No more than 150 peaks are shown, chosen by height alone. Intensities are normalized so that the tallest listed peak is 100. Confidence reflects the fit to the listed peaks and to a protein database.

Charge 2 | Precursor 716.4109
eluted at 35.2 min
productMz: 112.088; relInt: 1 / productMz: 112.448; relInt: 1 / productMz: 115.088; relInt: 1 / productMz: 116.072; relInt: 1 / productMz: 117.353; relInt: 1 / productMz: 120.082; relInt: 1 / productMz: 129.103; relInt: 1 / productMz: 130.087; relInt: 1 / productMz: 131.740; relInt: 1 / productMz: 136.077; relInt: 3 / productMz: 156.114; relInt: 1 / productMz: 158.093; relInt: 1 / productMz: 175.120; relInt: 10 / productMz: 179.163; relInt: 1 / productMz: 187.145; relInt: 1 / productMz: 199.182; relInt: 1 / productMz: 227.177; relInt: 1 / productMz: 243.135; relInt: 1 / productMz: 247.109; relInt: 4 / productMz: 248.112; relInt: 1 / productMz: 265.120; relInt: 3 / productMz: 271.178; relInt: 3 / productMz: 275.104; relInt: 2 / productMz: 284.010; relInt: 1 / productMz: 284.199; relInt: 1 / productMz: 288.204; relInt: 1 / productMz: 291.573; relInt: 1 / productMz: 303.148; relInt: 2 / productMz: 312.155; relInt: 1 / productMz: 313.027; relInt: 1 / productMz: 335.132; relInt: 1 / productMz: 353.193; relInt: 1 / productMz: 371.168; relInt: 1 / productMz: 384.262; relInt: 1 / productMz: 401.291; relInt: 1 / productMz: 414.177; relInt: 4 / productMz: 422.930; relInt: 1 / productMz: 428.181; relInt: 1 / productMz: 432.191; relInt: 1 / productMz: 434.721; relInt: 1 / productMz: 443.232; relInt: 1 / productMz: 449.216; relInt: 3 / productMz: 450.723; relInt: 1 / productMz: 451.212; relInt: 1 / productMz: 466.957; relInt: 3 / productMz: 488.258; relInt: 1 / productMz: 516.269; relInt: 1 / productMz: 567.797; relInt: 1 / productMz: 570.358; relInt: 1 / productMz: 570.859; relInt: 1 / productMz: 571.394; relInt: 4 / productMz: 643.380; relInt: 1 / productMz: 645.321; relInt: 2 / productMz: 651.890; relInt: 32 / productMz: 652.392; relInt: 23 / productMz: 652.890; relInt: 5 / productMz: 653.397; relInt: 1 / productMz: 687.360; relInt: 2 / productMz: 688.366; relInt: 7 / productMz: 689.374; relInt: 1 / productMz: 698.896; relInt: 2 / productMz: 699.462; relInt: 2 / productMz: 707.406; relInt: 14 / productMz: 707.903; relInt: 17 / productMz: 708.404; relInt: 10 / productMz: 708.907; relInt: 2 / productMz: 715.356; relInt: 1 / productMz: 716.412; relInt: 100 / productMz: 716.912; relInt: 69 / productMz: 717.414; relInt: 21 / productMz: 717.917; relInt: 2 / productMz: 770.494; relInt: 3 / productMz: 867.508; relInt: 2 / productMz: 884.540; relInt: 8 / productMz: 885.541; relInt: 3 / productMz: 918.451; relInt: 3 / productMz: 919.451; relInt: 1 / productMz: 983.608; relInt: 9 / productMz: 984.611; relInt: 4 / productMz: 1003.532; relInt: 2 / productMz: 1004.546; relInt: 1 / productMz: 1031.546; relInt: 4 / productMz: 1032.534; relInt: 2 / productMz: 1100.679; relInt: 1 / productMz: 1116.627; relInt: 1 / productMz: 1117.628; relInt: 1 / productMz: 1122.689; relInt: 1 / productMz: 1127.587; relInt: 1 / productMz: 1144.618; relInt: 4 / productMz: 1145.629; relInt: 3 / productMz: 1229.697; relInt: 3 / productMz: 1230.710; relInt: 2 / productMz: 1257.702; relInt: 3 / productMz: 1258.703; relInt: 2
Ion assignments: 175.120 [y(1)]; 288.204 [y(2)]; 401.291 [y(3)]; 571.394 [y(5)]; 699.462 [y(6)]; 770.494 [y(7)]; 884.540 [y(8)]; 983.608 [y(9)]; 570.358 [y(10)²⁺]; 651.890 [y(11)²⁺]; 449.216 [b(3)]; 918.451 [b(8)]; 1031.546 [b(9)]; 516.269 [b(9)²⁺]; 1144.618 [b(10)]; 1257.702 [b(11)]; 158.093 [y(1)-NH3]; 271.178 [y(2)-NH3]; 384.262 [y(3)-NH3]; 867.508 [y(8)-NH3]; 1122.689 [y(10)-NH3]; 643.380 [y(11)-NH3²⁺]; 275.104 [b(2)-H2O]; 432.191 [b(3)-NH3]; 450.723 [b(8)-H2O²⁺]; 451.212 [b(8)-NH3²⁺]; 1127.587 [b(10)-NH3]; 265.120 [a(2)]; 1003.532 [a(9)]; 1116.627 [a(10)]; 707.406 [p-H2O²⁺]; 707.903 [p-NH3²⁺]; 716.412 [p²⁺]; 199.182 [internal LL-CO]; 227.177 [internal LL]; 284.199 [internal GLL]; 371.168 [internal NAQG]; 112.088 [Imm-R-NH3]; 136.077 [Imm-Y]; 570.859 [y(10)²⁺ M+1]; 652.392 [y(11)²⁺ M+1]; 652.890 [y(11)²⁺ M+2]; 653.397 [y(11)²⁺ M+3]; 708.404 [p-NH3²⁺ M+1]; 708.907 [p-NH3²⁺ M+2]; 716.912 [p²⁺ M+1]; 717.414 [p²⁺ M+2]; 717.917 [p²⁺ M+3]; 885.541 [y(8) M+1]; 919.451 [b(8) M+1]; 984.611 [y(9) M+1]; 1117.628 [a(10) M+1]; 1145.629 [b(10) M+1]; 1258.703 [b(11) M+1]
Proposed sequence: EYRVNAQGLLIR
Estimated probability: 99%
Alternatives: -
Modifications: none; Formula: C63H106N20O18; Error: +5.5 ppm; Share of listed intensity explained: 89%; Bond coverage: 11 of 11; Organism: Homo sapiens; Order not shown by the fragments: none

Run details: This sample is of Homo sapiens origin. Digestion was done with trypsin. Peptides were fragmented with HCD.